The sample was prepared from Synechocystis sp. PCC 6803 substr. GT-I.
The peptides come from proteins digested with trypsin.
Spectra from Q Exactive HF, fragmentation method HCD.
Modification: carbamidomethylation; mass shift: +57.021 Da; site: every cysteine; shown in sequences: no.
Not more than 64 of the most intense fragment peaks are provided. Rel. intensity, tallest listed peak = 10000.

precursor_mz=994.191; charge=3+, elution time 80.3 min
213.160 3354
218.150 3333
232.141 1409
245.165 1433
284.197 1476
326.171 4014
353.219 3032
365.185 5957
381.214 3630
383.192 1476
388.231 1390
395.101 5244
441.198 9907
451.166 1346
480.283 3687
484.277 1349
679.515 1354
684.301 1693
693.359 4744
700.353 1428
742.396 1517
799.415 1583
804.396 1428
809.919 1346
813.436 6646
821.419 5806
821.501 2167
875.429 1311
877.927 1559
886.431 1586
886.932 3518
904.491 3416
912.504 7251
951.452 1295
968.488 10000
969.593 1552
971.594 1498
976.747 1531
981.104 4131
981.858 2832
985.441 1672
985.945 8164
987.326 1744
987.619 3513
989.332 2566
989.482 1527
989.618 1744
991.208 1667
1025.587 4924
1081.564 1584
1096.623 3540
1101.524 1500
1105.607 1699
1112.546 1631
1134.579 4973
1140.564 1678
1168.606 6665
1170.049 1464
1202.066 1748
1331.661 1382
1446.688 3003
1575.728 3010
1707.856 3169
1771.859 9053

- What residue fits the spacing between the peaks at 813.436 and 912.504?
  With a residue mass of 99.068, valine (V) matches the gap of 99.068.

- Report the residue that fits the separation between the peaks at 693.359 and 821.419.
  Taking the difference yields 128.060, in agreement with glutamine (Q), residue mass 128.059.

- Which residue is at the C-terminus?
  Lysine (K)

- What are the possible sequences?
  - LVESLAEAVIALPVEDYSLFQNTLM[Oxidation]AK (0.99)

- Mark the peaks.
  y8 968.488; internal PVED 441.198; y15 1771.859; b9 912.504; y10 1168.606; b8 813.436; y3 365.185; y7 821.419; b10 1025.587; y6 693.359; internal PVE 326.171; b11 1096.623; y8-64 904.491; b2 213.160; y2 218.150; y15-64 1707.856; y13 1575.728; y12 1446.688; y15^2+ 886.431; y9 1081.564; y15-17^2+ 877.927; b7 742.396; internal AVI 284.197; y7-17 804.396; y11 1331.661; y8-17 951.452

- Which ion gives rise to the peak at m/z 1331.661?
  m/z 1331.661: y11, the last 11 residues (YSLFQNTLMAK), charge 1+.

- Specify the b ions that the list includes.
  b2, b7, b8, b9, b10 and b11.

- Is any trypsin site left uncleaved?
  None were missed.